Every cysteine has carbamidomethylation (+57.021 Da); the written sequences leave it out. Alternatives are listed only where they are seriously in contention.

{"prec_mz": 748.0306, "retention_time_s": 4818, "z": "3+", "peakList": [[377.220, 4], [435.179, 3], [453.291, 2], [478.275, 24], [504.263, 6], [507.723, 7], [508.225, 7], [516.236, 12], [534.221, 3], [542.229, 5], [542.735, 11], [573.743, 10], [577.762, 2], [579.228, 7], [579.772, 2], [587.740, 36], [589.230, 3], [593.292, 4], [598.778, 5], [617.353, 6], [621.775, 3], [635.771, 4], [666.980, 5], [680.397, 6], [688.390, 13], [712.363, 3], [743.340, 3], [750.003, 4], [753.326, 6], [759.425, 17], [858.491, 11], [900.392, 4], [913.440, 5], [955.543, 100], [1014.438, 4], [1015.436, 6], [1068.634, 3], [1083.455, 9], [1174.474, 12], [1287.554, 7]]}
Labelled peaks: {"y4": 504.263, "y5 +I": 617.353, "y6 +A": 688.390, "y7 +A": 759.425, "y8 +V": 858.491, "y9 +P": 955.543, "y10 +L": 1068.634, "b3 +KTF": 377.220, "b5 +TD": 593.292, "b6 +C": 753.326, "b7 +F": 900.392, "b8 +N": 1014.438, "b8^2": 507.723, "b9 +C": 1174.474, "b9^2": 587.740, "b10 +L": 1287.554, "b9-NH3^2": 579.228, "b10-NH3^2": 635.771, "b8^2 iso1": 508.225}
Putative peptide: KTFTDCFNCLPVAAIIDEK (0.99)
PTMs: only the fixed ones; Monoisotopic mass: 2241.0810 Da; Precursor error: -4.9 ppm; Bonds covered: 12 of 18; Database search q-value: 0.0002; Neutral mass: 2241.070 Da; Peptide ends: one end was not made by the enzyme; Order not fixed by the main ion series: K1-F3, T4-D5, I16-K19

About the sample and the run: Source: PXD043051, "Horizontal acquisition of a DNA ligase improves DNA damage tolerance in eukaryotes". The sample analysed here came from Adineta vaga. Experimental condition: material: whole animal soluble protein extract. Peptides were generated by digestion with trypsin. Recorded on timsTOF Pro.